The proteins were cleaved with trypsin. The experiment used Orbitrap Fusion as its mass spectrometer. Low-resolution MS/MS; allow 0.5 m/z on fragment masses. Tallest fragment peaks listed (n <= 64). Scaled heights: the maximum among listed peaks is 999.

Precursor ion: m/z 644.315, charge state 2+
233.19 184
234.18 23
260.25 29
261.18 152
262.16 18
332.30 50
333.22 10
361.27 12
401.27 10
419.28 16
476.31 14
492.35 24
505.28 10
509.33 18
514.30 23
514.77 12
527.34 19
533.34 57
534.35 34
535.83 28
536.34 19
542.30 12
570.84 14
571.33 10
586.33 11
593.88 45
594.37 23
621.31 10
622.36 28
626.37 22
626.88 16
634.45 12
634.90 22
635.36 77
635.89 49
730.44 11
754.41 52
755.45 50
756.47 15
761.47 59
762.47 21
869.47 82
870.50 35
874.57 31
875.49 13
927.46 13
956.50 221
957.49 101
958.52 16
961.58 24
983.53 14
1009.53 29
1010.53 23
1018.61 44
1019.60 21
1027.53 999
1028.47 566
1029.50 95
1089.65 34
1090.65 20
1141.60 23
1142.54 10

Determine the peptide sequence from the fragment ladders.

The precursor m/z of 644.315 at charge 2+ translates to a neutral mass of 1286.615 Da.

y ladder, read from the C-terminal end, beginning with water plus a proton (19.018):
y2 260.25: +241.23 = a gap (could be K/Q + L/I, in either order)
y3 361.27: +101.02 = T
y4 476.31: +115.04 = D
y6 754.41: +278.10 = a gap (could be D + Y, or F + M, or M + M(+15.99), in either order)
y7 869.47: +115.06 = D
y8 956.50: +87.03 = S
y9 1027.53: +71.03 = A
Whole peptide (MH+) minus the last y ion: 260.09 = a gap (could be E + M, or F + L/I, or L/I + M(+15.99), or P + Y, in either order)

The b ladder begins at 1.007 (a proton) and is read from the N-terminus:
b2 261.18: +260.17 = a gap (could be E + M, or F + L/I, or L/I + M(+15.99), or P + Y, in either order)
b3 332.30: +71.12 = A
b5 534.35: +202.05 = a gap (could be A + M, or C + V, or D + S, or T + T, in either order)
b? 927.46: +393.11 = unidentified residues
b? 1141.60: +214.14 = a gap (could be D + V, or L/I + T, in either order)
What remains between the final b ion and the whole peptide (MH+, less water)? 128.01 = K/Q

Between the cleavages of b 1141.60 and y 260.25, by the precursor mass: 113.22 = L/I

From these steps alone: [gap 260.17]ASD[gap 278.10]DTL(K/Q). Mass does not tell L from I, so L stands for either.

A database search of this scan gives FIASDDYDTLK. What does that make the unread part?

260.17 Da is FI, whose residues add up to 260.152.
278.10 Da is DY, whose residues add up to 278.090.
Peptide mass: 1286.603 Da (calculated).

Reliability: good, 90%
Annotation: 233.19 a2; 260.25 y2; 261.18 b2; 332.30 b3; 361.27 y3; 476.31 y4; 514.30 y9^2+; 534.35 b5; 622.36 y5-NH3; 635.36 precursor-H2O^2+; 754.41 y6; 869.47 y7; 870.50 y7 iso1; 927.46 b8; 956.50 y8; 957.49 y8 iso1; 1009.53 y9-H2O; 1027.53 y9; 1141.60 b10; 1142.54 b10 iso1